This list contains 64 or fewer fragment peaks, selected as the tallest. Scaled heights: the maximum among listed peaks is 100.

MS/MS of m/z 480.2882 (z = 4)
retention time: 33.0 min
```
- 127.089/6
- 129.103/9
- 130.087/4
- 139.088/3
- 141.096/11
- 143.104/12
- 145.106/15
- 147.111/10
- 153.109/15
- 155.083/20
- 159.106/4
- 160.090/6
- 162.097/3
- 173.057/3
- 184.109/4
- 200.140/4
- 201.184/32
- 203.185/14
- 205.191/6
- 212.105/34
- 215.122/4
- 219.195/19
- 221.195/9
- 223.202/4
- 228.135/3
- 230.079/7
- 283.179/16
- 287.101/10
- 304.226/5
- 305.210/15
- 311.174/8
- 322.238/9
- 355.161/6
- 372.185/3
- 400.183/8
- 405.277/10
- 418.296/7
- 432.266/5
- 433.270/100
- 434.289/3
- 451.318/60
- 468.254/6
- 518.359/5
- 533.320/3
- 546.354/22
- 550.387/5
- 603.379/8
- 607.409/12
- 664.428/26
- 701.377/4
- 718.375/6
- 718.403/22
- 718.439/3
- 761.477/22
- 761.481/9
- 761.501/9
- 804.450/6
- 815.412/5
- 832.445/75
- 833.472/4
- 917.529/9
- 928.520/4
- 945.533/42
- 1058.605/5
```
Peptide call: (itraq8)-QIGDNLIVPGGVK(itraq8)
Assignment confidence: good, 90%
PTMs: an iTRAQ 8-plex tag on the N-terminus and an iTRAQ 8-plex tag on K13
Formula: C72[13C]14H148N22[15N]2O24
Calculated monoisotopic mass: 1917.1509 Da
Precursor mass error: -14.1 ppm
Bonds covered: 12 of 12
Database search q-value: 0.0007
Protein match: Dihydropyrimidinase-related protein 3 (Dpysl3, Q62188)
Location: 44-56
Measured neutral mass: 1917.124 Da
Peak labels:
155.083: PG internal
200.140: NL-CO internal
228.135: NL internal
230.079: DN internal
287.101: GDN internal
305.210: cleaved tag
311.174: VPGG internal
400.183: IGDN internal
405.277: a1
433.270: b1
434.289: y1-NH3
451.318: y1
518.359: a2
546.354: b2
550.387: y2
603.379: b3
607.409: y3
664.428: y4
701.377: b4-NH3
718.403: b4
761.481: y5
804.450: a5
815.412: b5-NH3
832.445: b5
917.529: a6
945.533: b6
1058.605: b7

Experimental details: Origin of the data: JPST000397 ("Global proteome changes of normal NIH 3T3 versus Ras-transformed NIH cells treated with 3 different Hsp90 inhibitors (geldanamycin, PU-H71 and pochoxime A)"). Organism of origin: Mus musculus. The proteins had been digested by trypsin. Spectrometer: TripleTOF 5600.